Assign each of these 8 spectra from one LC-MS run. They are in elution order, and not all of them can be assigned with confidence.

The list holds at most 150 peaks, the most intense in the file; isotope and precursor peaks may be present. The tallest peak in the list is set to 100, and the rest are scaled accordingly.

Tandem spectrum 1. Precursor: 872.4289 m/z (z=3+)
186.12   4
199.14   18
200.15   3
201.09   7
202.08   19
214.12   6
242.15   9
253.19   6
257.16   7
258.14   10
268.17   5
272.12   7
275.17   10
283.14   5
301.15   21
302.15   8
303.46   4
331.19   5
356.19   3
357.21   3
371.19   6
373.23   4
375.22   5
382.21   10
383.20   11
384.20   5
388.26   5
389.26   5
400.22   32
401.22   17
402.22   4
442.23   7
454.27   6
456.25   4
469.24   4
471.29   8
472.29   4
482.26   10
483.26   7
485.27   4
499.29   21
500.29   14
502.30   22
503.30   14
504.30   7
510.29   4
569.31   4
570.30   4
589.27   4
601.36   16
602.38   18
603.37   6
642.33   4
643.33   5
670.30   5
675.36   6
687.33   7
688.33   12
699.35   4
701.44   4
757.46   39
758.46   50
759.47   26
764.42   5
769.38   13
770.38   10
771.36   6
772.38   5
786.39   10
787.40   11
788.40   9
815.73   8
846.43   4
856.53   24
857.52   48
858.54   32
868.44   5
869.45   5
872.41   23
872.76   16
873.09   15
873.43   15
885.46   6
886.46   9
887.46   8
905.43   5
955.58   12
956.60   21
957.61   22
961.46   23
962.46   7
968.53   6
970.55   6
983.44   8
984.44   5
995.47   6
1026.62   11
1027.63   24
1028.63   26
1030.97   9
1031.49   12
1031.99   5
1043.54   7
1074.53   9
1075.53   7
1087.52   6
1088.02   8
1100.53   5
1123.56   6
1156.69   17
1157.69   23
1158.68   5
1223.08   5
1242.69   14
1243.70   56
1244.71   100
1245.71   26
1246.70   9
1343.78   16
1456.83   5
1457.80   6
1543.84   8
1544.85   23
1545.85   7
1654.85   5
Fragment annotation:
y3 +VEK: 375.22
y7: 675.36
y11: 961.46
y12 +I: 1074.53
y20++: 995.47
y21++ +A: 1030.97
y22++ +L: 1087.52
y25++ +AEA: 1223.08
y25+++: 815.73
b3 +AVA: 242.15
b4 +E: 371.19
b5 +A: 442.23
b15++: 771.36
b16 +I: 1654.85
y2-H2O: 258.14
y3-H2O: 357.21
y5-H2O: 499.29
y8-H2O: 772.38
y5-H2O isotope: 500.29
y11 isotope: 962.46
y12 isotope: 1075.53
y22++ isotope: 1088.02
First choice: AVAEALAEAKDTYSVIGGGDSAAAVEK + a sodium ion in place of a proton (+21.982 Da) (site open), probability 0.40

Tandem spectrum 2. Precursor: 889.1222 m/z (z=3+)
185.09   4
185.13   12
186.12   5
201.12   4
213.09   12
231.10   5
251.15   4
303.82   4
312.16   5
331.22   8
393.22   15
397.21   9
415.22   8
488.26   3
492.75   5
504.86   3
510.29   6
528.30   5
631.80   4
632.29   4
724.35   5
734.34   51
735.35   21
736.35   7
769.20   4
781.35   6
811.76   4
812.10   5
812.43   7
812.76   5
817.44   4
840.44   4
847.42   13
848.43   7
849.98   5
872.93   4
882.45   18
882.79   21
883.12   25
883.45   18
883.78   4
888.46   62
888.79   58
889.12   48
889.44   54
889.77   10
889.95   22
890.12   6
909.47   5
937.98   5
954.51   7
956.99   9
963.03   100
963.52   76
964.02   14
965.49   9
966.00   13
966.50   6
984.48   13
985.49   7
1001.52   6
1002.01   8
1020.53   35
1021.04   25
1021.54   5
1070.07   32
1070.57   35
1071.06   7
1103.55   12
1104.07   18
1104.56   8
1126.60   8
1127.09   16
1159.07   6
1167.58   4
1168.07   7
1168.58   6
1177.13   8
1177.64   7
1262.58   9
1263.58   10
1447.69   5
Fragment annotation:
y3 +AFR: 393.22
y6 +PED: 734.34
y7 +L: 847.42
y8 +H: 984.48
y8++: 492.75
y10 +YD: 1262.58
y10++: 631.80
y12 +GK: 1447.69
y12++: 724.35
y17++: 1001.52
y19++ +GF: 1103.55
y20++ +Q: 1167.58
b2 +ET: 231.10
b15++: 840.44
b17++ +HL: 965.49
y7-H2O++: 415.22
y20-NH3++: 1159.07
b2-H2O: 213.09
b3-H2O: 312.16
b17-NH3++: 956.99
precursor-H2O+++: 882.45
y10++ isotope: 632.29
y6 isotope: 735.35
y7 isotope: 848.43
precursor-H2O+++ isotope: 882.79
precursor-H2O+++ 2nd isotope: 883.12
precursor-H2O+++ 3rd isotope: 883.45
y8 isotope: 985.49
y17++ isotope: 1002.01
y20++ isotope: 1168.07
y20++ 2nd isotope: 1168.58
y10 isotope: 1263.58
First choice: ETVQGFKEILAGKYDHLPEDAFR as its M+2 isotope, probability 0.90
Mods: none
Matched intensity: 30%
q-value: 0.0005

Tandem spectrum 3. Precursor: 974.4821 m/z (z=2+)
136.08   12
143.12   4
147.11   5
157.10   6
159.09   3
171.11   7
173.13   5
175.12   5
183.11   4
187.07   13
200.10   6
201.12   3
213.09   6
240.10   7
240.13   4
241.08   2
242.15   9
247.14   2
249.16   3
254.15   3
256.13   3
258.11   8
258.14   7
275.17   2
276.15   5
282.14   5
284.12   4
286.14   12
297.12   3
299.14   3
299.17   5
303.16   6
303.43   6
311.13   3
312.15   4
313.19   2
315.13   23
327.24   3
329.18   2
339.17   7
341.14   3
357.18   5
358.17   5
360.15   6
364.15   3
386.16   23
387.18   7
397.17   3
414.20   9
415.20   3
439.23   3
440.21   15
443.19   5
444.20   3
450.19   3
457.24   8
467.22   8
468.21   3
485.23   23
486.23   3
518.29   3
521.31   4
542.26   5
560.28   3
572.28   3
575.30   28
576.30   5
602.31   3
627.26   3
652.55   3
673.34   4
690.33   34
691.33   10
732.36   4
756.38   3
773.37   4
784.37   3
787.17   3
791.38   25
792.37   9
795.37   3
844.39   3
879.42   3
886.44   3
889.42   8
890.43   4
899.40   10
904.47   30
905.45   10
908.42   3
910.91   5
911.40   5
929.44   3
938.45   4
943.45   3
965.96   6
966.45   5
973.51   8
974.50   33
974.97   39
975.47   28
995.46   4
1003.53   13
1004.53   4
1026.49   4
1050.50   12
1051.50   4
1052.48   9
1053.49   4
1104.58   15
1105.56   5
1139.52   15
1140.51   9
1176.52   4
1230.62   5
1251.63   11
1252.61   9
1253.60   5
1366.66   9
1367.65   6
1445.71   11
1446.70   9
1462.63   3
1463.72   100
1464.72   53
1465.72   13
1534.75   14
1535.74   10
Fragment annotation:
y1 +K: 147.11
y2 +E: 276.15
y4 +LE: 518.29
y5 +G: 575.30
y6 +N[Deamidated]: 690.33
y7 +T: 791.38
y8 +L: 904.47
y9 +V: 1003.53
y10 +T: 1104.58
y11 +F: 1251.63
y12 +D: 1366.66
y13 +P: 1463.72
y13++: 732.36
y14 +A: 1534.75
b2 +VG: 157.10
b3 +E: 286.14
b4 +Q: 414.20
b5 +A: 485.23
b8 +PDF: 844.39
y7-H2O: 773.37
y8-H2O: 886.44
y13-H2O: 1445.71
b4-NH3: 397.17
b5-H2O: 467.22
b5-NH3: 468.21
b10-H2O: 1026.49
a3: 258.14
a5: 457.24
precursor-NH3++: 965.96
internal-GL-CO: 143.12
internal-GL: 171.11
internal-TV-CO: 173.13
internal-TV-H2O: 183.11
internal-GE: 187.07
internal-QA: 200.10
internal-TV: 201.12
internal-PD: 213.09
internal-EQ-H2O: 240.10
internal-EQ: 258.11
internal-APD: 284.12
internal-GEQ-H2O: 297.12
internal-GEQ: 315.13
internal-PDF: 360.15
internal-DFT: 364.15
internal-GEQA: 386.16
b4 isotope: 415.20
y5 isotope: 576.30
y6 isotope: 691.33
y7 isotope: 792.37
y9 isotope: 1004.53
y12 isotope: 1367.65
y13-H2O isotope: 1446.70
y13 isotope: 1464.72
y13 2nd isotope: 1465.72
First choice: VGEQAPDFTVLTN[Deamidated]GLEEK, probability 0.99
Mods: deamidation on N13
Matched intensity: 58%
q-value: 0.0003

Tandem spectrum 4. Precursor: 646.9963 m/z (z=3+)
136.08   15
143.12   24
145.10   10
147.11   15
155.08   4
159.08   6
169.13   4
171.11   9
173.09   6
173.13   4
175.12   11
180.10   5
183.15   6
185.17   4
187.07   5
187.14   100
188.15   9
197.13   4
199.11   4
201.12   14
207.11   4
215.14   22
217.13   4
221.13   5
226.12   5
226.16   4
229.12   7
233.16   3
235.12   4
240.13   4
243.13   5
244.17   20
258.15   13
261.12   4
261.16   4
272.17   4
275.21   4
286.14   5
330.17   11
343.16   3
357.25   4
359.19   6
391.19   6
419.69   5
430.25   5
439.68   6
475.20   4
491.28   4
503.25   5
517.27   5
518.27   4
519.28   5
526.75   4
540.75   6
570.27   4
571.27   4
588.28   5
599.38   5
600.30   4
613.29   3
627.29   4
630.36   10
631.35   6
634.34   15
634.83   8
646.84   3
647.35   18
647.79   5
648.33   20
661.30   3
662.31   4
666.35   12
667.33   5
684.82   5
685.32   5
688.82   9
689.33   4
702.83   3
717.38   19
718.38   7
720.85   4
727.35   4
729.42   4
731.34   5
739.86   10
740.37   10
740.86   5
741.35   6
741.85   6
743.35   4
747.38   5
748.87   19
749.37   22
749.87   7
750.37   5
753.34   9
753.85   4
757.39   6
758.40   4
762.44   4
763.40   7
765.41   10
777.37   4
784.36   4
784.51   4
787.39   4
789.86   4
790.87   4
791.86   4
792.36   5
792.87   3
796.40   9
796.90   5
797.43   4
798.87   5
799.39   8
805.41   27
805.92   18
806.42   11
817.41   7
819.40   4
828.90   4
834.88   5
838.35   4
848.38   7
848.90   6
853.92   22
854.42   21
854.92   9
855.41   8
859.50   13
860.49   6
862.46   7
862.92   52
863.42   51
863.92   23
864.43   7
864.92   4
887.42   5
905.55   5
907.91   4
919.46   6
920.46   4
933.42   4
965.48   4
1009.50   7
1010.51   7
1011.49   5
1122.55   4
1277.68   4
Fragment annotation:
y1 +K: 147.11
y2 +P: 244.17
y3 +L: 357.25
y5 +LE: 599.38
y6 +Y: 762.44
y7 +P: 859.50
y7++: 430.25
y13++: 748.87
y14++ +I: 805.41
y15++ +D: 862.92
y16++ +L: 919.46
b2 +TL: 215.14
b3 +D: 330.17
b8: 838.35
b8++: 419.69
b10++ +EL: 540.75
b13++ +PYL: 727.35
b14++ +E: 791.86
y2-H2O: 226.16
y13-H2O++: 739.86
y14-H2O++: 796.40
y15-H2O++: 853.92
b2-H2O: 197.13
b9-H2O++: 475.20
a2: 187.14
internal-IG-CO: 143.12
internal-IG: 171.11
internal-LD-CO: 201.12
internal-LD: 229.12
internal-KE-H2O: 240.13
internal-EL: 243.13
internal-KE: 258.15
internal-PY: 261.12
internal-DIG: 286.14
internal-DIGG: 343.16
internal-ELPY: 503.25
Y immonium: 136.08
a2 isotope: 188.15
y13++ isotope: 749.37
y13++ 2nd isotope: 749.87
y13++ 3rd isotope: 750.37
b14++ isotope: 792.36
y14-H2O++ isotope: 796.90
y14++ isotope: 805.92
y14++ 2nd isotope: 806.42
y15-H2O++ isotope: 854.42
y15-H2O++ 2nd isotope: 854.92
y15++ isotope: 863.42
y15++ 2nd isotope: 863.92
y15++ 3rd isotope: 864.43
First choice: TLDIGGDKELPYLELPK + a calcium ion in place of two protons (+37.947 Da) (site open), probability 0.90

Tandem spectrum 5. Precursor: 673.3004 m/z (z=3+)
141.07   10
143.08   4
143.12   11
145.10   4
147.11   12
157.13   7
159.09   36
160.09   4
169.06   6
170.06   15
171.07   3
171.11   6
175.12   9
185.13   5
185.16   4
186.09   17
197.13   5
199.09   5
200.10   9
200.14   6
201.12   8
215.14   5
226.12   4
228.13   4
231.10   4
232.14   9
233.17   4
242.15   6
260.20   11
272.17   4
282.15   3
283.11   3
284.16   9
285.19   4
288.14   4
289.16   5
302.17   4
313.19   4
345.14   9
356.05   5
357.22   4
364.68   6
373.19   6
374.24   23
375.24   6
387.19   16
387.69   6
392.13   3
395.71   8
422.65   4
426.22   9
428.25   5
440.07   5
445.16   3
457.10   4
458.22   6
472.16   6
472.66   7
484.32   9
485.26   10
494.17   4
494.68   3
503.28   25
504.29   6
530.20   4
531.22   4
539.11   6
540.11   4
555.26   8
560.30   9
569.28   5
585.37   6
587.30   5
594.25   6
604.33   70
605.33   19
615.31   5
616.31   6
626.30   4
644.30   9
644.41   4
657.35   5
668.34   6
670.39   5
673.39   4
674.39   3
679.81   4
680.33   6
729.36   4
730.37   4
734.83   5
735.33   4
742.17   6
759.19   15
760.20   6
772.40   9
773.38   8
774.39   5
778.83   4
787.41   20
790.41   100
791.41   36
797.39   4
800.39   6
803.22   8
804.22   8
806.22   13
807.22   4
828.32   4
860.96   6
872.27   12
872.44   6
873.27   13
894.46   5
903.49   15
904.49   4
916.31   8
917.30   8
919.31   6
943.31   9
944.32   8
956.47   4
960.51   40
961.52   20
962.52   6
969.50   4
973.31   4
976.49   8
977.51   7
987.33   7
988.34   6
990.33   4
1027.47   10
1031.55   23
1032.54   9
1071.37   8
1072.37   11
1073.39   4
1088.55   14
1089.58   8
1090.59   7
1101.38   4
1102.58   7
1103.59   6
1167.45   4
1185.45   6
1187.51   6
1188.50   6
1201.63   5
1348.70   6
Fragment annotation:
y1 +K: 147.11
y2 +L: 260.20
y3 +N: 374.24
y4 +E: 503.28
y5 +T: 604.33
y6 +W: 790.41
y6++: 395.71
y7 +L: 903.49
y8 +G: 960.51
y9 +A: 1031.55
y10 +A: 1102.58
b2 +AN: 186.09
b7: 803.22
b8 +L: 916.31
b9 +A: 987.33
y3-NH3: 357.22
y5-NH3: 587.30
y6-H2O: 772.40
y6-NH3: 773.38
y6-NH3++: 387.19
b2-NH3: 169.06
b3-NH3: 283.11
internal-AA: 143.08
internal-GL-CO: 143.12
internal-LA-CO: 157.13
internal-GL: 171.11
internal-LA: 185.13
internal-AAG: 200.10
internal-NL-CO: 200.14
internal-NL: 228.13
internal-TE: 231.10
internal-GLA: 242.15
internal-WT: 288.14
internal-GLAA: 313.19
internal-TEN: 345.14
internal-TENL: 458.22
internal-WTEN: 531.22
W immonium: 159.09
W immonium isotope: 160.09
y3 isotope: 375.24
y6-NH3++ isotope: 387.69
y4 isotope: 504.29
y5 isotope: 605.33
y6-NH3 isotope: 774.39
y6 isotope: 791.41
b7 isotope: 804.22
y7 isotope: 904.49
y8 isotope: 961.52
y8 2nd isotope: 962.52
b9 isotope: 988.34
y10 isotope: 1103.59
First choice: ANNTEYGLAAGLWTENLK plus an iron(III) ion in place of three protons (+52.911 Da), site not determined, probability 0.90

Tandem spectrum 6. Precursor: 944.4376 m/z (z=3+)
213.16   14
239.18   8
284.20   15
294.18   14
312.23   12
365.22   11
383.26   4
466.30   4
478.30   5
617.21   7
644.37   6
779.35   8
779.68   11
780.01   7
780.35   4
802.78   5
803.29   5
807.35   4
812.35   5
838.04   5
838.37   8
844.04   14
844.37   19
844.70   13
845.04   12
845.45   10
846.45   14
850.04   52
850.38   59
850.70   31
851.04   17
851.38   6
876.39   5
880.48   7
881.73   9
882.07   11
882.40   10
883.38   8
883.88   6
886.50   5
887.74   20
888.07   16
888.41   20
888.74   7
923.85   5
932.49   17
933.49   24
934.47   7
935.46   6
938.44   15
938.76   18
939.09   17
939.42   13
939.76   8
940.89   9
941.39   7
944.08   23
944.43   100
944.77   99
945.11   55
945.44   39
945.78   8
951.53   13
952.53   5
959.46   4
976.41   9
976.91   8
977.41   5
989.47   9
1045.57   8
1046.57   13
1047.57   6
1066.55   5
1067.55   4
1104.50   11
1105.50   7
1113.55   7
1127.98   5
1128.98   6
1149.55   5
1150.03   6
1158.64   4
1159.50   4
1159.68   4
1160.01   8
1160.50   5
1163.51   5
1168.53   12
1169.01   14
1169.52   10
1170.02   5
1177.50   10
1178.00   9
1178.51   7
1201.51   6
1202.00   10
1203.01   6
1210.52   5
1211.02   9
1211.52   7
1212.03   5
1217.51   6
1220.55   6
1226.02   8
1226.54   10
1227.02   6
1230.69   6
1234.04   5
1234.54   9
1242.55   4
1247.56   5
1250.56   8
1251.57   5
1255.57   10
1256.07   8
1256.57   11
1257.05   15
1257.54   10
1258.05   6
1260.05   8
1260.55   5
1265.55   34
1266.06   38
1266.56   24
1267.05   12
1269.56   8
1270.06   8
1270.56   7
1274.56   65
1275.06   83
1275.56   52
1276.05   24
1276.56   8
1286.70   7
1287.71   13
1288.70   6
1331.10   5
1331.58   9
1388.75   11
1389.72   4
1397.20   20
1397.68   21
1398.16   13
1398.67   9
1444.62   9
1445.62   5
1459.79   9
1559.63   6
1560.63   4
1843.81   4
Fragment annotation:
y2 +FK: 294.18
y3 +A: 365.22
y4 +L: 478.30
y8: 880.48
y9 +A: 951.53
y10 +D: 1066.55
y21++: 1168.53
y22++ +D: 1226.02
y23++ +P: 1274.56
y23+++: 850.04
y24++ +L: 1331.10
b3 +GIL: 284.20
b16++: 883.38
b17++ +D: 940.89
b18++ +A: 976.41
b22++: 1177.50
b23++ +L: 1234.04
b24++ +A: 1269.56
y21-H2O++: 1159.50
y22-NH3++: 1217.51
y23-H2O++: 1265.55
b22-NH3++: 1169.01
precursor-H2O+++: 938.44
precursor+++: 944.43
y23+++ isotope: 850.38
y23+++ 2nd isotope: 850.70
y23+++ 3rd isotope: 851.04
b16++ isotope: 883.88
precursor-H2O+++ isotope: 938.76
precursor-H2O+++ 2nd isotope: 939.09
precursor-H2O+++ 3rd isotope: 939.42
b17++ isotope: 941.39
precursor+++ isotope: 944.77
precursor+++ 2nd isotope: 945.11
precursor+++ 3rd isotope: 945.44
y9 isotope: 952.53
b18++ isotope: 976.91
b18++ 2nd isotope: 977.41
y10 isotope: 1067.55
y21-H2O++ isotope: 1160.01
y21-H2O++ 2nd isotope: 1160.50
b22-NH3++ isotope: 1169.52
b22-NH3++ 2nd isotope: 1170.02
b22++ isotope: 1178.00
b22++ 2nd isotope: 1178.51
b23++ isotope: 1234.54
y23-H2O++ isotope: 1266.06
y23-H2O++ 2nd isotope: 1266.56
b24++ isotope: 1270.06
b24++ 2nd isotope: 1270.56
y23++ isotope: 1275.06
y23++ 2nd isotope: 1275.56
y23++ 3rd isotope: 1276.05
First choice: GILPDSNEEVVRESSDDAPFSALAFK plus a calcium ion in place of two protons (+37.947 Da), site not determined, probability 0.40

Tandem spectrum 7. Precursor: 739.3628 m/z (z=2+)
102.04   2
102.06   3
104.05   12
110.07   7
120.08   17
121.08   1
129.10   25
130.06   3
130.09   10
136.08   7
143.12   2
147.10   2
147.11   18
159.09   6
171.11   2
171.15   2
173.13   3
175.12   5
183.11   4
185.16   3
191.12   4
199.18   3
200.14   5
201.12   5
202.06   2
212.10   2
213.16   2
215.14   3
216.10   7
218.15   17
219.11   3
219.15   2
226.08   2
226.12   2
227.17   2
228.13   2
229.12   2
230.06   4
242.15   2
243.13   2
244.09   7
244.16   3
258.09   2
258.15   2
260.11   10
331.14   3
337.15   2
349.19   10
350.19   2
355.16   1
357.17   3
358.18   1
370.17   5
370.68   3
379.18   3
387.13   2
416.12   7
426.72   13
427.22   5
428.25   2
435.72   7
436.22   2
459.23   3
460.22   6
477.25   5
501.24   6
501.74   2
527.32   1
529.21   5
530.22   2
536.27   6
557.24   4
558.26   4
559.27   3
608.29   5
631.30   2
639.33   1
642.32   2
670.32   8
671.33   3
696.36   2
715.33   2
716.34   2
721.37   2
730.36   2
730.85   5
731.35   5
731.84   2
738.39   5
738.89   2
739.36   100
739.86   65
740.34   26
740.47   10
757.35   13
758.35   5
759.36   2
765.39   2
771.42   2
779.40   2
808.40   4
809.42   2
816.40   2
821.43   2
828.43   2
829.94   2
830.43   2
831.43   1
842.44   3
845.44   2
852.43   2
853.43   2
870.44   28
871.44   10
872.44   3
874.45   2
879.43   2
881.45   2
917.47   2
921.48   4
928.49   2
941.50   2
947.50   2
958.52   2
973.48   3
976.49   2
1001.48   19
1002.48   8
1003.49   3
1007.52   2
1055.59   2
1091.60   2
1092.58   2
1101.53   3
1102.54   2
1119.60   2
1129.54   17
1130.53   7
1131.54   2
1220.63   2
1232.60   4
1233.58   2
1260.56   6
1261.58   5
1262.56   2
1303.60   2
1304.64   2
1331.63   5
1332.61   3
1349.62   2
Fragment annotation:
y1 +K: 147.11
y2 +A: 218.15
y3 +M: 349.19
y4 +Q: 477.25
y5 +M: 608.29
y6 +L: 721.37
y7 +S: 808.40
y8 +L: 921.48
y10 +GI: 1091.60
b3 +M[Oxidation]QE[Dehydrated]: 387.13
b5 +GI: 557.24
b6 +L: 670.32
b7 +S: 757.35
b8 +L: 870.44
b9 +M: 1001.48
b10 +Q: 1129.54
b11 +M: 1260.56
b12 +A: 1331.63
y1-H2O: 129.10
y1-NH3: 130.09
y2-H2O: 200.14
y2-NH3: 201.12
y4-H2O: 459.23
y4-NH3: 460.22
b2-CH4SO: 212.10
b2-H2O: 258.09
b8-H2O: 852.43
a8: 842.44
a9: 973.48
a10: 1101.53
precursor-H2O++: 730.36
precursor-NH3++: 730.85
precursor++: 739.36
internal-GI-CO: 143.12
internal-GI: 171.11
internal-IL-CO: 199.18
internal-IL: 227.17
internal-MQ: 260.11
internal-QMA: 331.14
M immonium: 104.05
y2 isotope: 219.15
y3 isotope: 350.19
precursor-NH3++ isotope: 731.35
precursor++ isotope: 739.86
b7 isotope: 758.35
b7 2nd isotope: 759.36
b8-H2O isotope: 853.43
b8 isotope: 871.44
b8 2nd isotope: 872.44
b9 isotope: 1002.48
a10 isotope: 1102.54
b10 isotope: 1130.53
b10 2nd isotope: 1131.54
First choice: M[Oxidation]QE[Dehydrated]GILSLMQMAK, probability 0.55

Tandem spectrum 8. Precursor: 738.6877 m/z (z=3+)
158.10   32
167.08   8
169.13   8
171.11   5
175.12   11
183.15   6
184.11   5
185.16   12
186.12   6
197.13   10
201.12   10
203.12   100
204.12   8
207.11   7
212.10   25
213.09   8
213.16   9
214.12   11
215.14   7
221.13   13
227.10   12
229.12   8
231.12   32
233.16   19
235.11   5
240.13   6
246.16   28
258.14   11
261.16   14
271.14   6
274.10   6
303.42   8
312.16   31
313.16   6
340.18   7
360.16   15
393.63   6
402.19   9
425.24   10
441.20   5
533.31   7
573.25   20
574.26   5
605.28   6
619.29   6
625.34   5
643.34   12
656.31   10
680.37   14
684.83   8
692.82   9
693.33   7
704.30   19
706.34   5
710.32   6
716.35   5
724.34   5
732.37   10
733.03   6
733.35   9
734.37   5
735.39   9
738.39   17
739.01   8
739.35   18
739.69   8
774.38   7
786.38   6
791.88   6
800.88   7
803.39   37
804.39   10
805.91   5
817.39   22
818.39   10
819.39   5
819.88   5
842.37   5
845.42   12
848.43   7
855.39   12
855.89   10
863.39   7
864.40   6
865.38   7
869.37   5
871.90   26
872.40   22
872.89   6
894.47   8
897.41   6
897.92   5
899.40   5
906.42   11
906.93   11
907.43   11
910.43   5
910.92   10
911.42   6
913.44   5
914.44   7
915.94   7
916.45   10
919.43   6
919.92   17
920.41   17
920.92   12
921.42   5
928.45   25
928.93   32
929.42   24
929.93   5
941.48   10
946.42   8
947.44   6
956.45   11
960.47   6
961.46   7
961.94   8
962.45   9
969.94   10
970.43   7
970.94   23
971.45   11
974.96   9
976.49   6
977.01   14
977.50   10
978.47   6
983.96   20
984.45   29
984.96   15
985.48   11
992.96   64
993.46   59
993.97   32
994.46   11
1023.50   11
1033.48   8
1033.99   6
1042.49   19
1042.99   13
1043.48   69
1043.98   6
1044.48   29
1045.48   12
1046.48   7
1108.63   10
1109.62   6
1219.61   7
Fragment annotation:
y1 +R: 175.12
y2 +A: 246.16
y5 +PDD: 573.25
y6 +M: 704.30
y7 +I: 817.39
y8 +E: 946.42
y9 +P: 1043.48
b2 +DP: 213.09
b3 +V: 312.16
b4 +I: 425.24
b6 +FA: 643.34
b7 +M: 774.38
b8 +A: 845.42
y11-NH3++: 619.29
b6-H2O: 625.34
internal-PEI: 340.18
y5 isotope: 574.26
y9 isotope: 1044.48
y9 2nd isotope: 1045.48
y9 3rd isotope: 1046.48
First choice: DPVIFAMANPNPEIMPDDAR as its M+1 isotope, probability 0.98
Mods: none
Matched intensity: 17%
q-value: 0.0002

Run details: Sample origin: Bacillus atrophaeus ATCC 9372. Conditions of this sample: strain: ATCC 9372; material: spores; extract: SDS-PAGE single band, trypsin digest. Peptides were generated by digestion with trypsin. Which instrument? Q Exactive HF.